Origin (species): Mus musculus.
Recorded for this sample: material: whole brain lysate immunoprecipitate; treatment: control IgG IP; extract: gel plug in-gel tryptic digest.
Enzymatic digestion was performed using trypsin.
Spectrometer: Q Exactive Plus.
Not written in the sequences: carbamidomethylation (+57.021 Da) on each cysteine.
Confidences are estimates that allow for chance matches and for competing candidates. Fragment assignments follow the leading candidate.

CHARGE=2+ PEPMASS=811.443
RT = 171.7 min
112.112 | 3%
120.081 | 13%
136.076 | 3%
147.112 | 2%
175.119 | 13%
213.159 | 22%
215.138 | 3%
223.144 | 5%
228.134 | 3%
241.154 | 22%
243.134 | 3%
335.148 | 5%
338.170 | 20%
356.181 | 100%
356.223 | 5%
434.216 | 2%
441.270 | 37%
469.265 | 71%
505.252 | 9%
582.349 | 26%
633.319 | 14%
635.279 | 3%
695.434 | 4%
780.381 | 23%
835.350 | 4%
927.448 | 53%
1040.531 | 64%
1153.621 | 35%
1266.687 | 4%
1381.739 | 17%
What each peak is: y1 +R at 175.119; y2 +C at 335.148; y3 +V at 434.216; y4 +A at 505.252; y5 +Q at 633.319; y6 +F at 780.381; y7 +F at 927.448; y8 +I at 1040.531; y9 +I at 1153.621; y10 +I at 1266.687; y11 +D at 1381.739; b2 +[Delta:H(2)C(2)]-IT at 241.154; b3 +D at 356.181; b4 +I at 469.265; b5 +I at 582.349; b6 +I at 695.434; b2-H2O at 223.144; b3-H2O at 338.170; a1 at 112.112; a2 at 213.159; a4 at 441.270; F immonium at 120.081
Match: [Delta:H(2)C(2)]-ITDIIIFFQAVCR
P(correct): 85%
Runners-up: none of these - 15%
Cleavages seen: 11 of 12; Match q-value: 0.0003; Organism: Mus musculus; Order not shown by the fragments: I1-T2